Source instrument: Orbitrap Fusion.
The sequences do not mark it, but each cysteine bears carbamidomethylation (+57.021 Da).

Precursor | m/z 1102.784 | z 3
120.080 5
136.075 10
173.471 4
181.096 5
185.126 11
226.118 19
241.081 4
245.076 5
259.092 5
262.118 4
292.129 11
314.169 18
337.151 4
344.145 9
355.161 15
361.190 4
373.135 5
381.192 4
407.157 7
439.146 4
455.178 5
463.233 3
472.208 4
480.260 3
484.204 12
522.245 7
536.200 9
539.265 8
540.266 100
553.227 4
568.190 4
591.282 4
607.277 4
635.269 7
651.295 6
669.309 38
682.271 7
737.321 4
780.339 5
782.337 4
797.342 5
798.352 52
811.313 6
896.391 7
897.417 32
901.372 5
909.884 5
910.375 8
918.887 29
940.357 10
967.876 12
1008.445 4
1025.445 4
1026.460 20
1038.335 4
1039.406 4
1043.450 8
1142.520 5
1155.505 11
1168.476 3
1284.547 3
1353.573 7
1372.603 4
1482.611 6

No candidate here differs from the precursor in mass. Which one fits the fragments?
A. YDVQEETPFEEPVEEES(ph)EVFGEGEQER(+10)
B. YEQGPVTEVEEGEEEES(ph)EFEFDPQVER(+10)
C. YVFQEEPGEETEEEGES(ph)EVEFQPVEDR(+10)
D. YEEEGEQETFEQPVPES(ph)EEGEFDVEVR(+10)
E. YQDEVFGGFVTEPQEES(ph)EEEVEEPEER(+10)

The peptide is YQDEVFGGFVTEPQEES(ph)EEEVEEPEER(+10) (E). Matched b and y ion counts: 3 for A, 2 for B, 1 for C, 2 for D and 18 for E.

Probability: 99%
Peak identities: {"120.080": "imm(F)", "136.075": "imm(Y)", "185.126": "y1", "226.118": "internal-PQ", "241.081": "internal-EE-H2O", "245.076": "internal-DE", "259.092": "internal-EE", "262.118": "internal-FGG", "292.129": "b2", "314.169": "y2", "337.151": "internal-EPQ-H2O", "344.145": "internal-DEV", "355.161": "internal-EPQ", "361.190": "internal-VFGG", "373.135": "internal-QDE", "407.157": "b3", "472.208": "internal-QDEV", "484.204": "internal-EPQE", "536.200": "b4", "540.266": "y4", "607.277": "a5", "635.269": "b5", "651.295": "y5-H2O", "669.309": "y5", "780.339": "y6-H2O", "782.337": "b6", "798.352": "y6", "897.417": "y7", "918.887": "y15-H3PO4++", "967.876": "y15++", "1008.445": "y8-H2O", "1025.445": "b9-H2O", "1026.460": "y8", "1043.450": "b9", "1142.520": "b10", "1155.505": "y9", "1284.547": "y10", "1353.573": "y11-H3PO4", "1372.603": "b12", "1482.611": "y12-H3PO4"}